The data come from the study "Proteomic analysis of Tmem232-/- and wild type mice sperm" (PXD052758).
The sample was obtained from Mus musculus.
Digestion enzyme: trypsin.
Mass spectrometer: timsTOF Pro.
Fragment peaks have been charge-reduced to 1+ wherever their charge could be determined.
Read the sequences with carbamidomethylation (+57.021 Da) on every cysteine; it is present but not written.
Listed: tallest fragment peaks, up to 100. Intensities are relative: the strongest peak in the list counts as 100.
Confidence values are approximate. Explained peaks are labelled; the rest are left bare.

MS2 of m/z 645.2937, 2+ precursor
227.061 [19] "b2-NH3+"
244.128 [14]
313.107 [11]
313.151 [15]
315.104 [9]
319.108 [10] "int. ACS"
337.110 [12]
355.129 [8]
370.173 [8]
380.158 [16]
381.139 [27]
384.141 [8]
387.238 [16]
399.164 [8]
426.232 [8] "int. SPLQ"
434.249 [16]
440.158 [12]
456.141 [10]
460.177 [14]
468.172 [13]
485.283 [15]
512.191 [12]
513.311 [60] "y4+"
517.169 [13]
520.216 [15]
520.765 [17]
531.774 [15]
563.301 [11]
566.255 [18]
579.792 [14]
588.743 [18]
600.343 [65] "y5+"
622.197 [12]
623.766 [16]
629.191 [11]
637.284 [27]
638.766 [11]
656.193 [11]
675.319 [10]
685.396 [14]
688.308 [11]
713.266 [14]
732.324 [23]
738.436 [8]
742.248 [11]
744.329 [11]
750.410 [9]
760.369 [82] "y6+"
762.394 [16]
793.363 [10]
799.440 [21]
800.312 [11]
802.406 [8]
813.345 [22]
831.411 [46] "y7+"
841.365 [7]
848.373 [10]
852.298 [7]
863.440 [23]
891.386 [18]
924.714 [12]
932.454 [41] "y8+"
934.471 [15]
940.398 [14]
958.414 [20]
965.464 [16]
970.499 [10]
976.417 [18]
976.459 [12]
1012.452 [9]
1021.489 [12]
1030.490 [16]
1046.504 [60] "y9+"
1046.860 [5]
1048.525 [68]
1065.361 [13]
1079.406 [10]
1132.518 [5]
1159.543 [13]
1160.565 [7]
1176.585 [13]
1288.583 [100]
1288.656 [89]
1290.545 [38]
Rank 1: DQNTACSPLQR, 99%
Elemental formula: C50H84N18O20S
Theoretical neutral mass: 1288.5830 Da
Matched intensity: 24%
Cleavages seen: 6 of 10
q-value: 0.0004
Taxon: Mus musculus
Residues the ladder does not order: D1-Q2, P8-R11